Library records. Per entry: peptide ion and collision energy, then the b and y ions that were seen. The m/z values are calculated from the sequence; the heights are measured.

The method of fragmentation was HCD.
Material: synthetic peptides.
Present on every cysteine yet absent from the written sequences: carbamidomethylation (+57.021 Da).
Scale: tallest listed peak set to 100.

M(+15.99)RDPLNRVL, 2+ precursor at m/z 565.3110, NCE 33
<pre>
711.45 ... 100 (y6+)
419.17 ... 41 (b3+)
450.23 ... 21 (b7++)
826.48 ... 15 (y7+)
629.31 ... 7 (b5+)
491.79 ... 6 (y8++)
501.31 ... 4 (y4+)
499.76 ... 4 (b8++)
132.10 ... 3 (y1+)
743.35 ... 3 (b6+)
614.40 ... 2 (y5+)
231.17 ... 2 (y2+)
356.23 ... 2 (y6++)
304.14 ... 2 (b2+)
387.27 ... 2 (y3+)
372.18 ... 2 (b6++)
</pre>

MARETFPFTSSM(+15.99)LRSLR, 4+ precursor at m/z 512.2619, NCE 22
<pre>
437.57 ... 100 (y11+++)
655.85 ... 69 (y11++)
533.79 ... 58 (y9++)
736.34 ... 56 (b6+)
607.32 ... 34 (y10++)
417.20 ... 15 (b7++)
483.26 ... 13 (y8++)
589.28 ... 10 (b5+)
368.68 ... 6 (b6++)
639.00 ... 5 (y16+++)
486.59 ... 4 (y12+++)
541.26 ... 3 (b9++)
490.74 ... 3 (b8++)
439.75 ... 3 (y7++)
356.19 ... 2 (y9+++)
615.32 ... 2 (y15+++)
295.14 ... 2 (b5++)
175.12 ... 1 (y1+)
488.23 ... 1 (b4+)
</pre>

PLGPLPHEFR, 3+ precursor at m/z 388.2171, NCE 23
<pre>
476.75 ... 100 (y8++)
533.30 ... 47 (y9++)
685.34 ... 46 (y5+)
343.17 ... 34 (y5++)
211.14 ... 17 (b2+)
448.24 ... 16 (y7++)
268.17 ... 14 (b3+)
451.23 ... 10 (y3+)
478.30 ... 10 (b5+)
588.29 ... 9 (y4+)
322.19 ... 8 (y2+)
356.71 ... 5 (b7++)
798.43 ... 4 (y6+)
175.12 ... 3 (y1+)
575.36 ... 3 (b6+)
294.65 ... 2 (y4++)
399.72 ... 2 (y6++)
421.23 ... 2 (b8++)
365.22 ... 2 (b4+)
895.48 ... 1 (y7+)
</pre>

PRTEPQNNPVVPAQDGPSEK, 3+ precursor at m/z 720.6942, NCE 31
<pre>
928.44 ... 100 (y9+)
469.23 ... 50 (b8++)
937.45 ... 36 (b8+)
464.72 ... 29 (y9++)
517.75 ... 24 (b9++)
1027.51 ... 24 (y10+)
567.29 ... 18 (b10++)
517.26 ... 13 (y5+)
831.38 ... 11 (y8+)
823.41 ... 11 (b7+)
1232.64 ... 9 (b11+)
1223.63 ... 8 (y12+)
616.82 ... 7 (b11++)
147.11 ... 7 (y1+)
632.29 ... 7 (y6+)
709.36 ... 6 (b6+)
514.26 ... 5 (y10++)
484.25 ... 5 (b4+)
</pre>

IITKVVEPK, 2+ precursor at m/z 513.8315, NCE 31
<pre>
800.49 ... 100 (y7+)
244.17 ... 70 (y2+)
227.18 ... 28 (b2+)
400.75 ... 28 (y7++)
571.34 ... 28 (y5+)
457.29 ... 23 (y8++)
783.50 ... 20 (b7+)
699.44 ... 19 (y6+)
472.28 ... 12 (y4+)
913.57 ... 11 (y8+)
555.39 ... 8 (b5+)
147.11 ... 8 (y1+)
373.21 ... 6 (y3+)
328.22 ... 6 (b3+)
350.22 ... 4 (y6++)
654.45 ... 4 (b6+)
880.55 ... 1 (b8+)
</pre>

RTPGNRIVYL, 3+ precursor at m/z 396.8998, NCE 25
<pre>
529.30 ... 100 (b9++)
447.77 ... 85 (b8++)
132.10 ... 23 (y1+)
398.23 ... 16 (b7++)
295.17 ... 13 (y2+)
341.69 ... 9 (b6++)
258.16 ... 1 (b2+)
777.46 ... 1 (y6+)
894.53 ... 1 (b8+)
389.23 ... 1 (y6++)
412.23 ... 1 (b4+)
526.27 ... 1 (b5+)
394.23 ... 1 (y3+)
206.62 ... 1 (b4++)
</pre>

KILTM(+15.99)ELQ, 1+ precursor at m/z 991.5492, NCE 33
<pre>
845.48 ... 100 (b7+)
732.40 ... 85 (b6+)
456.32 ... 60 (b4+)
355.27 ... 54 (b3+)
147.08 ... 51 (y1+)
260.16 ... 48 (y2+)
637.29 ... 29 (y5+)
536.24 ... 23 (y4+)
603.35 ... 21 (b5+)
750.37 ... 19 (y6+)
389.20 ... 19 (y3+)
242.19 ... 14 (b2+)
</pre>

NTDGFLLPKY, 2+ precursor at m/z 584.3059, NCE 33
<pre>
407.23 ... 100 (y3+)
952.51 ... 20 (y8+)
520.31 ... 18 (y4+)
216.10 ... 18 (b2+)
310.18 ... 18 (y2+)
837.49 ... 12 (y7+)
633.40 ... 9 (y5+)
182.08 ... 9 (y1+)
535.21 ... 3 (b5+)
780.47 ... 3 (y6+)
1053.56 ... 2 (y9+)
331.12 ... 2 (b3+)
388.15 ... 2 (b4+)
648.30 ... 1 (b6+)
761.38 ... 1 (b7+)
</pre>

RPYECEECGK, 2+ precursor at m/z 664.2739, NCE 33
<pre>
964.38 ... 100 (b7+)
204.13 ... 80 (y2+)
364.16 ... 79 (y3+)
835.34 ... 63 (b6+)
147.11 ... 37 (y1+)
493.21 ... 32 (y4+)
1171.44 ... 31 (y9+)
1181.44 ... 31 (b9+)
254.16 ... 31 (b2+)
1124.41 ... 30 (b8+)
</pre>

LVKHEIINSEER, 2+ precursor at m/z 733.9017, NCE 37
<pre>
989.49 ... 100 (y8+)
860.45 ... 71 (y7+)
1126.55 ... 60 (y9+)
747.36 ... 39 (y6+)
175.12 ... 34 (y1+)
563.78 ... 34 (y9++)
304.16 ... 29 (y2+)
634.28 ... 18 (y5+)
1254.64 ... 14 (y10+)
627.83 ... 7 (y10++)
520.24 ... 7 (y4+)
213.16 ... 4 (b2+)
</pre>

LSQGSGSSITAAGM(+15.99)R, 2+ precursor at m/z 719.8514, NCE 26
<pre>
1110.52 ... 100 (y12+)
622.30 ... 83 (y6+)
966.47 ... 66 (y10+)
619.79 ... 61 (y13++)
822.41 ... 44 (y8+)
1053.50 ... 41 (y11+)
521.25 ... 32 (y5+)
379.18 ... 31 (y3+)
663.31 ... 30 (y14++)
450.21 ... 28 (y4+)
909.45 ... 25 (y9+)
735.38 ... 23 (y7+)
386.20 ... 17 (b4+)
201.12 ... 11 (b2+)
989.49 ... 10 (b11+)
455.23 ... 9 (y9++)
704.32 ... 8 (b8+)
1238.58 ... 7 (y13+)
555.76 ... 6 (y12++)
473.24 ... 6 (b5+)
329.18 ... 5 (b3+)
617.29 ... 5 (b7+)
1325.61 ... 5 (y14+)
175.12 ... 4 (y1+)
817.41 ... 4 (b9+)
530.26 ... 4 (b6+)
1060.53 ... 4 (b12+)
</pre>